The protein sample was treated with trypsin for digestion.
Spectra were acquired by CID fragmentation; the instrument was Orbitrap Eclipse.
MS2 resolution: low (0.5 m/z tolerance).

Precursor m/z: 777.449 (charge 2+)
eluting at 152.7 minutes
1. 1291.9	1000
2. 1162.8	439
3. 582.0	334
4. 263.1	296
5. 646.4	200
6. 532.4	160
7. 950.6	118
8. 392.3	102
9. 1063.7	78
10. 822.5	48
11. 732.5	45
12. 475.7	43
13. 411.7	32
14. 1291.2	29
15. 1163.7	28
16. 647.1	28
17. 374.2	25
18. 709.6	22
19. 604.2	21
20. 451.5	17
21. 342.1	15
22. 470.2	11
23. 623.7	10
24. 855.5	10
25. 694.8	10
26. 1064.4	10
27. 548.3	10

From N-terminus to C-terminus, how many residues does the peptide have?
It has 10 residues.

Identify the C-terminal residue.
Residue: phenylalanine (F).

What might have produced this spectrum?
[+304.2071]-YQLLQLVEPF
Confidence: confident

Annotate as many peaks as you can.
- y2, 263.1
- y3-H2O, 374.2
- y3, 392.3
- y5, 604.2
- b3, 709.6
- y6, 732.5
- b4, 822.5
- b5, 950.6
- b6, 1063.7
- b7, 1162.8
- b7 isotope, 1163.7
- b8, 1291.9

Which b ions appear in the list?
b3, b4, b5, b6, b7 and b8.

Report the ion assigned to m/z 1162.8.
That peak, m/z 1162.8, is b7: the first 7 residues (YQLLQLV), charge 1+.